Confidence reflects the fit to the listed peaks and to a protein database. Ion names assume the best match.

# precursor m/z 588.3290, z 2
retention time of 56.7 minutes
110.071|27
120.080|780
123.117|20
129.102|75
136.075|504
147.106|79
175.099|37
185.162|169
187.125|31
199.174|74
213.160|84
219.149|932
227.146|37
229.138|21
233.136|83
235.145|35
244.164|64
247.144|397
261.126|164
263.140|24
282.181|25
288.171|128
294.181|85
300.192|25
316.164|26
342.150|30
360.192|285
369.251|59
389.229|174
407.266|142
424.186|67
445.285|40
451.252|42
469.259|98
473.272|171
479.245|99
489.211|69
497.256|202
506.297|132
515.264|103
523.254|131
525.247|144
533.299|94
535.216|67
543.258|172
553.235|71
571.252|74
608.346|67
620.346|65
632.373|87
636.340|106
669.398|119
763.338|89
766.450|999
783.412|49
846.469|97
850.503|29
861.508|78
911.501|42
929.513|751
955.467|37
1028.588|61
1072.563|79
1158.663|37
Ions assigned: 766.450: y6+, 219.149: a2+, 120.080: imm(F), 929.513: y7+, 136.075: imm(Y), 247.144: b2+, 360.192: int(VYP), 261.126: int(YP), 407.266: y3+, 523.254: int(VYPY), 669.398: y5+, 294.181: y2+, 213.160: int(VI), 129.102: y1-H2O+, 424.186: int(YPY), 620.346: int(PYVIF), 1028.588: y8+, 235.145: int(VY-CO), 263.140: int(VY)
Sequence: FVYPYVIFK - 0.50 / FVYPYVLFK - 0.50
These differ only by I and L, which have the same mass.
Neutral mass: 1174.643 Da

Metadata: Proteins were proteolysed with trypsin.